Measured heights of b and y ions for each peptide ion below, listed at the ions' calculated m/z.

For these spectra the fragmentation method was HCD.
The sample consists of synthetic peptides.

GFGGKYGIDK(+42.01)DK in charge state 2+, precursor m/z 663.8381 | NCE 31
147.113 = 17 (y(1)), 205.097 = 15 (b(2)), 262.140 = 18 (y(2)), 319.140 = 6 (b(4)), 432.245 = 33 (y(3))
447.235 = 7 (b(5)), 504.772 = 8 (y(8)(2+)), 533.272 = 13 (b(10)(2+)), 547.272 = 24 (y(4)), 561.793 = 54 (y(10)(2+))
610.298 = 29 (b(6)), 635.327 = 16 (y(11)(2+)), 660.356 = 11 (y(5)), 667.320 = 4 (b(7)), 717.378 = 73 (y(6))
780.404 = 9 (b(8)), 880.441 = 100 (y(7)), 895.431 = 11 (b(9)), 1008.536 = 11 (y(8)), 1065.557 = 15 (y(9))
1122.579 = 35 (y(10)), 1180.563 = 11 (b(11))

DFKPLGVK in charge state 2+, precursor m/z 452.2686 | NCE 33
147.113 = 27 (y(1)), 246.181 = 4 (y(2)), 257.173 = 2 (y(5)(2+)), 263.103 = 2 (b(2)), 303.203 = 19 (y(3))
321.221 = 7 (y(6)(2+)), 391.198 = 1 (b(3)), 394.755 = 14 (y(7)(2+)), 416.287 = 8 (y(4)), 488.250 = 1 (b(4))
513.340 = 100 (y(5)), 601.334 = 1 (b(5)), 641.434 = 31 (y(6)), 658.356 = 6 (b(6)), 757.424 = 3 (b(7))
788.503 = 2 (y(7))

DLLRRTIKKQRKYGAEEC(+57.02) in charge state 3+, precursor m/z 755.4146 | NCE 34
179.048 = 100 (y(1)), 229.118 = 5 (b(2)), 308.091 = 9 (y(2)), 327.706 = 8 (b(5)(2+)), 378.230 = 5 (b(6)(2+))
434.772 = 2 (b(7)(2+)), 437.134 = 1 (y(3)), 498.303 = 5 (b(4)), 498.819 = 9 (b(8)(2+)), 562.867 = 7 (b(9)(2+))
565.192 = 1 (y(5)), 626.896 = 2 (b(10)(2+)), 634.806 = 3 (y(10)(2+)), 698.854 = 2 (y(11)(2+)), 704.947 = 11 (b(11)(2+))
728.256 = 2 (y(6)), 768.994 = 4 (b(12)(2+)), 805.920 = 2 (y(13)(2+)), 856.351 = 3 (y(7)), 868.536 = 2 (b(7))
914.555 = 2 (b(15)(2+)), 979.076 = 6 (b(16)(2+)), 1043.598 = 6 (b(17)(2+)), 1140.510 = 3 (y(9)), 1268.605 = 4 (y(10))
1396.700 = 2 (y(11)), 1509.784 = 2 (y(12))

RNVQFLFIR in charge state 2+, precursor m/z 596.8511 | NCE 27
175.119 = 100 (y(1)), 379.719 = 8 (b(6)(2+)), 435.271 = 6 (y(3)), 453.253 = 12 (b(7)(2+)), 498.278 = 9 (b(4))
645.347 = 16 (b(5)), 695.424 = 9 (y(5)), 758.431 = 47 (b(6)), 823.482 = 10 (y(6)), 905.499 = 58 (b(7))
922.551 = 12 (y(7)), 1018.583 = 68 (b(8)), 1036.594 = 47 (y(8))

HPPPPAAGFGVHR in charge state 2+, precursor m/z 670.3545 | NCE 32
175.119 = 10 (y(1)), 235.119 = 86 (b(2)), 312.178 = 1 (y(2)), 332.172 = 2 (b(3)), 456.246 = 22 (y(9)(2+))
468.268 = 2 (y(4)), 504.772 = 100 (y(10)(2+)), 553.299 = 76 (y(11)(2+)), 601.825 = 91 (y(12)(2+)), 615.336 = 1 (y(5))
672.358 = 4 (y(6)), 743.395 = 5 (y(7)), 814.432 = 6 (y(8)), 911.485 = 30 (y(9)), 1008.537 = 88 (y(10))
1028.531 = 2 (b(11)), 1105.590 = 80 (y(11)), 1202.643 = 9 (y(12))

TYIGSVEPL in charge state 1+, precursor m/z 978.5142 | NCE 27
132.102 = 19 (y(1)), 229.155 = 100 (y(2)), 265.118 = 63 (b(2)), 358.197 = 18 (y(3)), 378.202 = 25 (b(3))
435.224 = 21 (b(4)), 522.256 = 22 (b(5)), 621.324 = 31 (b(6)), 750.367 = 57 (b(7)), 847.420 = 3 (b(8))

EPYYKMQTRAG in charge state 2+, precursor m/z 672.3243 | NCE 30
227.103 = 1 (b(2)), 303.178 = 2 (y(3)), 396.213 = 3 (y(7)(2+)), 404.225 = 4 (y(4)), 477.745 = 4 (y(8)(2+))
532.284 = 8 (y(5)), 559.277 = 7 (y(9)(2+)), 607.803 = 12 (y(10)(2+)), 663.324 = 100 (y(6)), 791.419 = 15 (y(7))
954.483 = 9 (y(8)), 1117.546 = 4 (y(9))